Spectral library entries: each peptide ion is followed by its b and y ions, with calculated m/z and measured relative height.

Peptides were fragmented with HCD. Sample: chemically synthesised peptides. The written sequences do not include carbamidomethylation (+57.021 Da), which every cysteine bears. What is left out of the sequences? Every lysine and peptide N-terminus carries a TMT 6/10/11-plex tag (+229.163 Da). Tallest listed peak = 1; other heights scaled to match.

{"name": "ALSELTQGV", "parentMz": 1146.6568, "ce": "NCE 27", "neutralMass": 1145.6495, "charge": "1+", "MZ": [301.207, 303.166, 404.214, 414.291, 501.323, 517.298, 630.366, 646.341, 733.373, 743.450, 844.498, 846.457, 972.556, 1029.578], "RelativeIntensity": [0.18, 0.03, 0.03, 0.34, 0.22, 0.01, 0.74, 0.01, 0.02, 1.00, 0.87, 0.03, 0.81, 0.37], "label": ["b1", "y3", "y4", "b2", "b3", "y5", "b4", "y6", "y7", "b5", "b6", "y8", "b7", "b8"]}

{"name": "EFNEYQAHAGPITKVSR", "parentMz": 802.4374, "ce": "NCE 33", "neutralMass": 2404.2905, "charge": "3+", "MZ": [175.119, 181.113, 262.151, 359.213, 361.219, 410.266, 506.281, 515.335, 543.845, 579.364, 620.324, 624.796, 647.893, 660.315, 683.412, 688.825, 747.441, 749.367, 819.525, 828.973, 912.430, 932.609, 1024.050, 1029.662, 1040.489, 1086.683, 1111.526, 1116.097, 1157.720, 1248.585, 1294.779, 1319.622, 1365.816, 1493.875], "RelativeIntensity": [0.24, 0.13, 0.06, 0.31, 0.04, 0.01, 0.18, 0.05, 0.04, 0.08, 0.31, 0.09, 0.14, 0.05, 0.05, 0.03, 0.02, 1.00, 0.07, 0.04, 0.46, 0.05, 0.03, 0.23, 0.58, 0.60, 0.47, 0.05, 0.52, 0.05, 0.20, 0.02, 0.11, 0.03], "label": ["y1", "y3(2+)", "y2", "b1", "y3", "y5(2+)", "b2", "y7(2+)", "y8(2+)", "y9(2+)", "b3", "b8(2+)", "y10(2+)", "b9(2+)", "y11(2+)", "b10(2+)", "y12(2+)", "b4", "y5", "y13(2+)", "b5", "y6", "y16(2+)", "y7", "b6", "y8", "b7", "b16(2+)", "y9", "b8", "y10", "b9", "y11", "y12"]}

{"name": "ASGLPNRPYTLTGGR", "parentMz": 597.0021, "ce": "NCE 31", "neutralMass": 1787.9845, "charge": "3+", "MZ": [175.119, 232.140, 289.162, 301.207, 388.239, 390.210, 432.732, 445.261, 463.274, 503.294, 510.783, 511.801, 558.345, 593.333, 604.341, 616.331, 643.856, 672.873, 700.398, 701.383, 744.900, 750.922, 767.405, 769.441, 779.433, 807.944, 864.457], "RelativeIntensity": [0.26, 0.02, 0.06, 0.15, 0.06, 0.09, 0.12, 0.18, 0.95, 0.14, 0.05, 0.02, 0.89, 0.08, 0.17, 0.11, 0.14, 0.03, 0.20, 0.15, 0.25, 0.20, 0.12, 0.11, 0.14, 0.34, 1.00], "label": ["y1", "y2", "y3", "b1", "b2", "y4", "y8(2+)", "b3", "b7(2+)", "y5", "y9(2+)", "b8(2+)", "b4", "b9(2+)", "y6", "y11(2+)", "b10(2+)", "y12(2+)", "b11(2+)", "y13(2+)", "y14(2+)", "b12(2+)", "y7", "b6", "b13(2+)", "b14(2+)", "y8"]}

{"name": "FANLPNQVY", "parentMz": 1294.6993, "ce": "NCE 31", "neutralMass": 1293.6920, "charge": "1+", "MZ": [377.239, 448.276, 562.319, 620.304, 675.403, 733.388, 772.456, 886.498, 1014.557, 1113.625], "RelativeIntensity": [0.16, 0.16, 1.00, 0.08, 0.99, 0.03, 0.03, 0.13, 0.35, 0.23], "label": ["b1", "b2", "b3", "y5", "b4", "y6", "b5", "b6", "b7", "b8"]}

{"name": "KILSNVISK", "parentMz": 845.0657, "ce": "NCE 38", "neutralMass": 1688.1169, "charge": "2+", "MZ": [376.276, 450.818, 463.308, 507.839, 557.373, 576.392, 587.428, 613.915, 657.431, 675.460, 700.512, 789.503, 813.596, 876.535, 900.628, 989.619, 1014.671, 1102.703, 1113.740, 1226.824, 1313.856], "RelativeIntensity": [0.67, 0.03, 1.00, 0.29, 0.17, 0.44, 0.98, 0.13, 0.05, 0.17, 0.48, 0.19, 0.43, 0.38, 0.16, 0.27, 0.41, 0.32, 0.40, 0.30, 0.10], "label": ["y1", "b4(2+)", "y2", "b5(2+)", "b6(2+)", "y3", "b1", "b7(2+)", "b8(2+)", "y4", "b2", "y5", "b3", "y6", "b4", "y7", "b5", "y8", "b6", "b7", "b8"]}

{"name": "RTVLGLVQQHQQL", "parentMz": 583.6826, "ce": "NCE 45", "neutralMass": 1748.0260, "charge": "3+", "MZ": [132.102, 193.639, 244.163, 260.160, 293.697, 350.239, 378.750, 386.271, 435.292, 484.826, 487.319, 548.856, 586.387, 612.885, 699.471, 756.493, 869.577, 968.645, 1096.704, 1224.763], "RelativeIntensity": [0.10, 0.04, 0.09, 0.03, 0.04, 0.06, 0.48, 0.10, 1.00, 0.86, 0.04, 0.89, 0.07, 0.31, 0.06, 0.33, 0.44, 0.31, 0.19, 0.05], "label": ["y1", "b1(2+)", "b2(2+)", "y2", "b3(2+)", "b4(2+)", "b5(2+)", "b1", "b6(2+)", "b7(2+)", "b2", "b8(2+)", "b3", "b9(2+)", "b4", "b5", "b6", "b7", "b8", "b9"]}

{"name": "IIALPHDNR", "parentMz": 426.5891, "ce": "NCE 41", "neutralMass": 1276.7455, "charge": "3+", "MZ": [175.119, 271.128, 289.162, 319.654, 343.254, 404.189, 456.338, 527.375, 541.248, 638.300, 640.460], "RelativeIntensity": [0.22, 0.19, 1.00, 0.01, 0.82, 0.33, 0.92, 0.79, 0.14, 0.06, 0.11], "label": ["y1", "y4(2+)", "y2", "y5(2+)", "b1", "y3", "b2", "b3", "y4", "y5", "b4"]}

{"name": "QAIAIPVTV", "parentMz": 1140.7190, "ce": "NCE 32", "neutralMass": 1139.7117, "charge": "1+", "MZ": [219.134, 358.229, 415.255, 429.266, 542.350, 613.387, 726.471, 922.592], "RelativeIntensity": [0.01, 0.10, 0.04, 0.20, 0.32, 1.00, 0.53, 0.02], "label": ["y2", "b1", "y4", "b2", "b3", "b4", "b5", "b7"]}

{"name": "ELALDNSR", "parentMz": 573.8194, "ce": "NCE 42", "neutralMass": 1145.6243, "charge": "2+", "MZ": [175.119, 262.151, 359.213, 376.194, 472.297, 491.221, 543.334, 604.305, 656.418, 675.342, 771.445, 788.426, 885.488], "RelativeIntensity": [0.58, 0.11, 0.54, 1.00, 0.36, 0.07, 0.59, 0.05, 0.15, 0.10, 0.34, 0.18, 0.04], "label": ["y1", "y2", "b1", "y3", "b2", "y4", "b3", "y5", "b4", "y6", "b5", "y7", "b6"]}